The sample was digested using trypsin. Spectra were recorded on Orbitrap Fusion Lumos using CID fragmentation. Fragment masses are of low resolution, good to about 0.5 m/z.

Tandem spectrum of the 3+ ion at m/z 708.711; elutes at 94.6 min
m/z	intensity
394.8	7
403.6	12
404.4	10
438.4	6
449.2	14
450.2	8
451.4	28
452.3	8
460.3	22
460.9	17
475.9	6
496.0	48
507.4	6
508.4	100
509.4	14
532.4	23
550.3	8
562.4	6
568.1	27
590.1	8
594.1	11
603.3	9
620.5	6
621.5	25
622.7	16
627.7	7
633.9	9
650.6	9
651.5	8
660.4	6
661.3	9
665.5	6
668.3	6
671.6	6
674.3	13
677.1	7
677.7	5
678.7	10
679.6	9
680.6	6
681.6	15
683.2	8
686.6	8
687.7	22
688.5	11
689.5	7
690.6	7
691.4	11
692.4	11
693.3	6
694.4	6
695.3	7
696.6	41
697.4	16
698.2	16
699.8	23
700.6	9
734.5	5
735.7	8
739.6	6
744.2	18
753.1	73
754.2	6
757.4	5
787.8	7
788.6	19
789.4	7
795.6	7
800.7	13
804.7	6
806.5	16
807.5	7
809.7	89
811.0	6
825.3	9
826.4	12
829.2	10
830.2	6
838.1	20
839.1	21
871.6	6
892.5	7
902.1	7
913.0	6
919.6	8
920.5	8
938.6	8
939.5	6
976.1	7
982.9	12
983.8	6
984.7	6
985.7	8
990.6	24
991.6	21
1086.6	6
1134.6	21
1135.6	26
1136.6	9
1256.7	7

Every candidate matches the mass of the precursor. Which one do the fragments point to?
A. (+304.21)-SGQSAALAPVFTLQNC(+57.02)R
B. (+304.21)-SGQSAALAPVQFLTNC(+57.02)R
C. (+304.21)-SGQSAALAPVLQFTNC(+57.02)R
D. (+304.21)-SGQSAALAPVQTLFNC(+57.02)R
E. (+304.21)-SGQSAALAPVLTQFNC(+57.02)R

C; (+304.21)-SGQSAALAPVLQFTNC(+57.02)R.

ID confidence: very high, 99%
Ion assignments: y3 at 449.2, b8^2 at 496.0, y4 at 550.3, y9^2 at 568.1, b10^2 at 594.1, y10^2 at 603.3, b11^2 at 650.6, b6 at 806.5, b6 isotope at 807.5, y6 at 825.3, b7 at 919.6, y7 at 938.6, b8 at 990.6, y9 at 1134.6